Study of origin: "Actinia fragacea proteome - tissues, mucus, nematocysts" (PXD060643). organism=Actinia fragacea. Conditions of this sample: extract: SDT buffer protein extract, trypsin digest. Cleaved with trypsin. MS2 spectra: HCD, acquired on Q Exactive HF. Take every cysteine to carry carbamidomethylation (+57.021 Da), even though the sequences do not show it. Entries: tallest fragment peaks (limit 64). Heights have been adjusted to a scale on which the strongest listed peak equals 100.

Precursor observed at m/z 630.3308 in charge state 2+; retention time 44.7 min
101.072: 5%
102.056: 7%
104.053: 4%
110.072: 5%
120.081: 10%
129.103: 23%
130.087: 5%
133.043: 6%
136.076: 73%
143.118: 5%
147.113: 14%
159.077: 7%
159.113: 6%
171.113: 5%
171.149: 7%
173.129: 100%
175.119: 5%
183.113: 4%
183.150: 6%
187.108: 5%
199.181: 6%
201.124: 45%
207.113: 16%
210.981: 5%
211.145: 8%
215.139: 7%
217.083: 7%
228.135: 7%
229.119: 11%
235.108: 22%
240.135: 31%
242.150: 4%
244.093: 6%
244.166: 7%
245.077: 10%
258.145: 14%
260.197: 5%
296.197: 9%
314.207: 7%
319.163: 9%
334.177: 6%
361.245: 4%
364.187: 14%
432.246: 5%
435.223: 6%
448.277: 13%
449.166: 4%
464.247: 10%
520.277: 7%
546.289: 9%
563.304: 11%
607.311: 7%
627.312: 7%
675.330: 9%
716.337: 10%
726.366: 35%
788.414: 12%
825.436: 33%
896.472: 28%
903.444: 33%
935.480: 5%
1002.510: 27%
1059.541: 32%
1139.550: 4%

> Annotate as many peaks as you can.
- 147.113: y1 +K
- 260.197: y2 +I
- 361.245: y3 +T
- 448.277: y4 +S
- 563.304: y5 +D
- 726.366: y6 +Y
- 825.436: y7 +V
- 896.472: y8 +A
- 1059.541: y9 +Y
- 201.124: b2 +SI
- 364.187: b3 +Y
- 435.223: b4 +A
- 129.103: y1-H2O
- 130.087: y1-NH3
- 183.113: b2-H2O
- 173.129: a2
- 143.118: internal AV-CO
- 171.113: internal AV
- 207.113: internal YA-CO
- 215.139: internal TI
- 235.108: internal YA
- 334.177: internal YAV
- 136.076: imm(Y)

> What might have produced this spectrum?
SIYAVYDSTIK (high)

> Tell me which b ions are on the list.
b2, b3 and b4.

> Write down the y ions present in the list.
y1, y2, y3, y4, y5, y6, y7, y8 and y9.

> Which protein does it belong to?
Lysosome membrane protein 2-like (LOC116293645, A0A6P8HPG7, Actinia tenebrosa), residues 296 to 306.

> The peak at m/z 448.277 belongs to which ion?
m/z 448.277 is identified as y4, representing the last 4 residues (STIK), charge 1+.